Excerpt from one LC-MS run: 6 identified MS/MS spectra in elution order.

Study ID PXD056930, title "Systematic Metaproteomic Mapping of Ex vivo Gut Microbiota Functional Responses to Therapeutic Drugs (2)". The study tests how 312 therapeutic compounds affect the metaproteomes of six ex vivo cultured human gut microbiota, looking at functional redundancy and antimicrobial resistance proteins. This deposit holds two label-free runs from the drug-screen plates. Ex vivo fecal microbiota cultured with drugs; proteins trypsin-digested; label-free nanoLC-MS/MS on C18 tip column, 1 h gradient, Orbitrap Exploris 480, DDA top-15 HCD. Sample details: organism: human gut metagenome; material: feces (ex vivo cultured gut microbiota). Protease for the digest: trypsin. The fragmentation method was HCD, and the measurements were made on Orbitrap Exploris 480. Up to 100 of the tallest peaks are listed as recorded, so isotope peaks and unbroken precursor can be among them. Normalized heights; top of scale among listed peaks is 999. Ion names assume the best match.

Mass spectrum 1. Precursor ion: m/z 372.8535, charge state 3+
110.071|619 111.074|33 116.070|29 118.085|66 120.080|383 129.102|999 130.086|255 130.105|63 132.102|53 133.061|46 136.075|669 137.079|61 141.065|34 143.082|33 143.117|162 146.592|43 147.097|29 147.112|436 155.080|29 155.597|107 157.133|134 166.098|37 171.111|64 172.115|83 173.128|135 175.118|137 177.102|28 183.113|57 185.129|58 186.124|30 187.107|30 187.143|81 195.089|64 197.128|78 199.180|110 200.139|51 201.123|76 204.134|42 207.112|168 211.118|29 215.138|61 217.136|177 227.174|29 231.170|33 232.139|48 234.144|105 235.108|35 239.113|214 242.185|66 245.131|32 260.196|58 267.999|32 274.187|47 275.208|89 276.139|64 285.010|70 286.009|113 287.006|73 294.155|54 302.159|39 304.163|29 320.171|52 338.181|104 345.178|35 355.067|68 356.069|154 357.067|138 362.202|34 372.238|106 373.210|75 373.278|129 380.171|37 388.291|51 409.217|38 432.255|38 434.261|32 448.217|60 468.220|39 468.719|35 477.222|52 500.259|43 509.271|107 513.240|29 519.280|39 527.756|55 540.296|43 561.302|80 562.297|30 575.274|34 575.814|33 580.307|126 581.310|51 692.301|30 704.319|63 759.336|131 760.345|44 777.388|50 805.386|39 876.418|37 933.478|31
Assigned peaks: 110.071 [imm. H], 111.074 [imm. H 13C], 175.118 [y1], 217.136 [a2], 245.131 [b2], 380.171 [y7^2+], 500.259 [y4], 704.319 [b7], 759.336 [y7], 760.345 [y7 13C]
Best match: MILGSDSHTR, highly likely, 95%
Modified residues: none
Formula: C45H77N15O16S
Order not fixed by the main ion series: M1-I2, G4-D6, H8-T9

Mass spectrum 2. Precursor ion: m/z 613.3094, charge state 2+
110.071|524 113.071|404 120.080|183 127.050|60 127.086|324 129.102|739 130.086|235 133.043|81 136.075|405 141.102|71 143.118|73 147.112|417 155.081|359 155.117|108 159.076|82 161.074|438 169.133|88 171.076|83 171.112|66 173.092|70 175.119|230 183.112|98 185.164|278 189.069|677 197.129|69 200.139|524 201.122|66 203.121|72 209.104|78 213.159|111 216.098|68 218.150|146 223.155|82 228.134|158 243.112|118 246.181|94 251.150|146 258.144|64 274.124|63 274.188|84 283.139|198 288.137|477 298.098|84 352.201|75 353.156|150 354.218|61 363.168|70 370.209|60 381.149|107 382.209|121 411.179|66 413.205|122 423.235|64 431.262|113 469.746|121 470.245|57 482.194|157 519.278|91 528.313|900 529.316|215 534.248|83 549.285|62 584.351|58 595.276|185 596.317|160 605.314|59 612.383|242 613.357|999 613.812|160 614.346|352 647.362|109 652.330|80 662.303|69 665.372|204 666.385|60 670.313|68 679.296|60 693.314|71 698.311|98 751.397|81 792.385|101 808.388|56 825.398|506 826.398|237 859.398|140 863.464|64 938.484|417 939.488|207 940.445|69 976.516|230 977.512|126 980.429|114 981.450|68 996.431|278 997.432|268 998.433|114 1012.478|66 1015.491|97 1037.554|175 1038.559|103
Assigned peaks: 110.071 [imm. H], 129.102 [y1-18], 130.086 [y1-17], 133.043 [imm. C(cam)], 147.112 [y1], 161.074 [a2], 189.069 [b2], 246.181 [y2], 283.139 [int. PGQ], 288.137 [b3], 382.209 [int. PGQV], 411.179 [int. IC[+57.0215]H], 413.205 [y7^2+], 431.262 [y4], 469.746 [y8^2+], 470.245 [y8^2+ 13C], 519.278 [y9^2+], 528.313 [y5], 529.316 [y5 13C], 665.372 [y6], 670.313 [a6], 698.311 [b6], 825.398 [y7], 826.398 [y7 13C], 938.484 [y8], 939.488 [y8 13C], 1037.554 [y9], 1038.559 [y9 13C]
Best match: GMVIC[+57.0215]HPGQVK, almost certain, 99%
Modified residues: carbamidomethylation on C5
Formula: C52H88N16O14S2
Order not fixed by the main ion series: G1-M2, G8-Q9

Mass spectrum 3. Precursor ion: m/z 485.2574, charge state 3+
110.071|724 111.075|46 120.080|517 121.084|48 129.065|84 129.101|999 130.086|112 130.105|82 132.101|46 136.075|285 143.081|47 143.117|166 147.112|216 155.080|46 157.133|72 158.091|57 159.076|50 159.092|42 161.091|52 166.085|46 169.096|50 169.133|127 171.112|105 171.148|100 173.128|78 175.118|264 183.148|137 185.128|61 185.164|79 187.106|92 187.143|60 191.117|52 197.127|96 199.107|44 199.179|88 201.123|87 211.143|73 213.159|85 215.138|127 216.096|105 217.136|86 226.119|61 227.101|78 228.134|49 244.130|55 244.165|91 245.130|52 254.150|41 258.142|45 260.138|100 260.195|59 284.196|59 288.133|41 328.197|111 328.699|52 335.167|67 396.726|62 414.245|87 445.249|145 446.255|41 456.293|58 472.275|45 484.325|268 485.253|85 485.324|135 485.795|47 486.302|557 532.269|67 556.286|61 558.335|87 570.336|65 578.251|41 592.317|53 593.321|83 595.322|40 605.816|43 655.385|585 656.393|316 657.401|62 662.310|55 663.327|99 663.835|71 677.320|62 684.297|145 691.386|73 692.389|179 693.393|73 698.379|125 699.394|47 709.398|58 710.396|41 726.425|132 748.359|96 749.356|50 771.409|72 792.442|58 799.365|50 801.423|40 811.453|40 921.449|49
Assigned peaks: 110.071 [imm. H], 111.075 [imm. H 13C], 120.080 [imm. F], 121.084 [imm. F 13C], 158.091 [y1-17], 175.118 [y1], 226.119 [b2-18], 227.101 [b2-17], 244.130 [b2], 328.197 [y6^2+], 328.699 [y6^2+ 13C], 396.726 [y7^2+], 445.249 [y4], 446.255 [y4 13C], 485.253 [precursor^3+], 556.286 [y10^2+], 558.335 [y5], 605.816 [y11^2+], 655.385 [y6], 656.393 [y6 13C], 657.401 [y6 13C2], 662.310 [b6], 663.327 [y12^2+], 663.835 [y12^2+ 13C], 792.442 [y7], 799.365 [b7]
Best match: KDVDGFHPINVGR, almost certain, 99%
Modified residues: none
Formula: C64H100N20O19
Order not fixed by the main ion series: D4-F6, N10-G12

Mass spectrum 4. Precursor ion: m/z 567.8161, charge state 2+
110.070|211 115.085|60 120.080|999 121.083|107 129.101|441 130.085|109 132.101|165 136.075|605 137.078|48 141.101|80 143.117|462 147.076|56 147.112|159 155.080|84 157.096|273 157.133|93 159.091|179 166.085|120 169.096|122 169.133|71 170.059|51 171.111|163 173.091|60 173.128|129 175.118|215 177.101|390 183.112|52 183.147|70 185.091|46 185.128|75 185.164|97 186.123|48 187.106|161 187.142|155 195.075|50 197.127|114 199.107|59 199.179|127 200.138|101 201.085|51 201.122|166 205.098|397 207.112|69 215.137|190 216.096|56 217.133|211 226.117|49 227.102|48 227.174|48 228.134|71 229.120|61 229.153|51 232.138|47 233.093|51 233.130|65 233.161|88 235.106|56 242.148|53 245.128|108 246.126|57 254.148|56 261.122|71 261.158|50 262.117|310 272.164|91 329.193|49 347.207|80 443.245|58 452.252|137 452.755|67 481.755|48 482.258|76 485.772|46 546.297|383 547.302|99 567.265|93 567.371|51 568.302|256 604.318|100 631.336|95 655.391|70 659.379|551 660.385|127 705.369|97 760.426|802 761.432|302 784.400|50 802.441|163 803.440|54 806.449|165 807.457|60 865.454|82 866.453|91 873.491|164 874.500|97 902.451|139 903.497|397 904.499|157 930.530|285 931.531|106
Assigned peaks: 120.080 [imm. F], 121.083 [imm. F 13C], 175.118 [y1], 177.101 [a2], 205.098 [b2], 262.117 [b3], 546.297 [y5], 547.302 [y5 13C], 659.379 [y6], 660.385 [y6 13C], 760.426 [y7], 761.432 [y7 13C], 930.530 [y9], 931.531 [y9 13C]
Best match: GFGITLGNSLR, almost certain, 99%
Modified residues: none
Formula: C50H83N15O15
Order not fixed by the main ion series: G1-F2, G7-L10

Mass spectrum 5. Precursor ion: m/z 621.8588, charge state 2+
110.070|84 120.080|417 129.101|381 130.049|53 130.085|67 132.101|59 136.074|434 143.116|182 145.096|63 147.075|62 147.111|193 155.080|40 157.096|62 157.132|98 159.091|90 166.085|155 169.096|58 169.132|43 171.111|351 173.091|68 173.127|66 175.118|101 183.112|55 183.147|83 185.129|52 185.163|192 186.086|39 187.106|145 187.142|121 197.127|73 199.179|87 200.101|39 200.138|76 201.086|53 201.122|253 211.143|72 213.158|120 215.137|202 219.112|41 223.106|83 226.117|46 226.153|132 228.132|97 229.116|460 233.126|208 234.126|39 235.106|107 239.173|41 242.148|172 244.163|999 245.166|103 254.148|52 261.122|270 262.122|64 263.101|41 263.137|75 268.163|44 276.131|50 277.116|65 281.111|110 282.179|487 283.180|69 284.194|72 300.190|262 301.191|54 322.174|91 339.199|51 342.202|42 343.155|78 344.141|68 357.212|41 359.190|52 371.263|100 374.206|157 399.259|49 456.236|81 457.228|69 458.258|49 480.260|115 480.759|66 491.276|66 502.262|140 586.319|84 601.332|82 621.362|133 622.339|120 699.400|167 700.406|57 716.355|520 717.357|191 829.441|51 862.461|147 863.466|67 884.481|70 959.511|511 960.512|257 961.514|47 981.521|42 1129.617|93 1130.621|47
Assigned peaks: 129.101 [y1-18], 130.085 [y1-17], 136.074 [imm. Y], 143.116 [a2], 147.111 [y1], 171.111 [b2], 226.153 [y2-18], 244.163 [y2], 245.166 [y2 13C], 268.163 [int. GLP], 284.194 [b3], 359.190 [y3], 374.206 [int. LPY], 458.258 [y4], 480.260 [y8^2+], 480.759 [y8^2+ 13C], 502.262 [int. PYIQ], 586.319 [y5], 601.332 [int. PYIQV], 699.400 [y6], 700.406 [y6 13C], 716.355 [int. PYIQVD], 717.357 [int. PYIQVD 13C], 862.461 [y7], 863.466 [y7 13C], 959.511 [y8], 960.512 [y8 13C], 961.514 [y8 13C2], 1129.617 [y10], 1130.621 [y10 13C]
Best match: IGLPYIQVDPK, almost certain, 99%
Modified residues: none
Formula: C59H95N13O16
Order not fixed by the main ion series: none

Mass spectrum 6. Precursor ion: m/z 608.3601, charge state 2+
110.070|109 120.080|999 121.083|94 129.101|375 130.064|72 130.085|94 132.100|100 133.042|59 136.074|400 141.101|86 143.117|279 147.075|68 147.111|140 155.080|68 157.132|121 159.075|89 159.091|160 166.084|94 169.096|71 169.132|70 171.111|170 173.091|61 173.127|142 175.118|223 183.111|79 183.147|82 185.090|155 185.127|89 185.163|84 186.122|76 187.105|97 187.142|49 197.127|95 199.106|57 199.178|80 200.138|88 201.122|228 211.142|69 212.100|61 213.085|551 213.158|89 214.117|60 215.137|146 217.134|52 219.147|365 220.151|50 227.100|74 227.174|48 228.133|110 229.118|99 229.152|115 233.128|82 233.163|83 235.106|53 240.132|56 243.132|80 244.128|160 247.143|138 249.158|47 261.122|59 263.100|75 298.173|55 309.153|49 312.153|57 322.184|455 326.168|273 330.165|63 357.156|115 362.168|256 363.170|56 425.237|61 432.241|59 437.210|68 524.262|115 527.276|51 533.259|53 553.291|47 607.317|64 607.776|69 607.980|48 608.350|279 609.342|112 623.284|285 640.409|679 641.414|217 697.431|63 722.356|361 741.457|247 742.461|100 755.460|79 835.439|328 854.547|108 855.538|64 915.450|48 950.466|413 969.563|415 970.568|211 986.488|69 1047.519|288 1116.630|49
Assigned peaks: 120.080 [imm. F], 121.083 [imm. F 13C], 175.118 [y1], 219.147 [a2], 220.151 [a2 13C], 240.132 [int. PAA], 247.143 [b2], 312.153 [int. DLT-18], 330.165 [int. DLT], 362.168 [b3], 363.170 [b3 13C], 608.350 [precursor^2+], 640.409 [y6], 641.414 [y6 13C], 741.457 [y7], 742.461 [y7 13C], 854.547 [y8], 969.563 [y9], 970.568 [y9 13C], 1116.630 [y10]
Best match: VFDLTPAAIIR, almost certain, 99%
Modified residues: none
Formula: C57H94N14O15
Order not fixed by the main ion series: P6-I10